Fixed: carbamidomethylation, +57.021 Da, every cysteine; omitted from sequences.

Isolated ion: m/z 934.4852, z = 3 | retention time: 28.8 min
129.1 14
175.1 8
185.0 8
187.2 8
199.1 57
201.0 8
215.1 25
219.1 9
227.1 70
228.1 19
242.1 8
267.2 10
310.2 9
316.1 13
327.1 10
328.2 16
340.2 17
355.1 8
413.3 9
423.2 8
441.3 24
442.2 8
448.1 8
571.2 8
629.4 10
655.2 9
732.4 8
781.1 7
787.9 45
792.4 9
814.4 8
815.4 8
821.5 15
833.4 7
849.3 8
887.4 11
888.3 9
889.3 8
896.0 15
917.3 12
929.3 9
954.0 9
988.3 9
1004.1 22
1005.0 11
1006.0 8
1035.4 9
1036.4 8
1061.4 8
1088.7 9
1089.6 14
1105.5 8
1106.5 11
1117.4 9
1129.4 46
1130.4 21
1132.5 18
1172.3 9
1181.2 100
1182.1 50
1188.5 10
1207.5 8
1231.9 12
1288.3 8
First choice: LLLTPSGITDYDGVVKPTNTSYGFSR
Est. probability: 0.90
PTMs: none | Formula: C126H197N31O41 | Calculated mass: 2800.4283 Da | Explained intensity: 54% | Backbone bonds with an ion: 9 of 25 | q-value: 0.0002 | Protein: MIP13707p (Caf1-105-RA, D0IQL0) | Organism: Drosophila melanogaster
Peak assignments:
| m/z | ion |
|---|---|
| 175.1 | y1 |
| 1129.4 | y10 |
| 814.4 | y15++ |
| 896.0 | y16++ |
| 1004.1 | y18++ |
| 1132.5 | y21++ |
| 1181.2 | y22++ |
| 787.9 | y22+++ |
| 1231.9 | y23++ |
| 821.5 | y23+++ |
| 1288.3 | y24++ |
| 227.1 | b2 |
| 340.2 | b3 |
| 441.3 | b4 |
| 448.1 | y4-H2O |
| 1172.3 | y22-H2O++ |
| 423.2 | b4-H2O |
| 199.1 | a2 |
| 413.3 | a4 |
| 629.4 | y5 or y11++ |
| 442.2 | b4 isotope |
| 1130.4 | y10 isotope |

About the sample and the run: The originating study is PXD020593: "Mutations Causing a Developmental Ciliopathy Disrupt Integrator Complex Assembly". Organisms in this study: Drosophila melanogaster and Homo sapiens. Sample details: strain: S2. Digest: trypsin. What were the spectra measured on? Orbitrap Fusion. The fragment scans are low resolution (about ±0.5 m/z).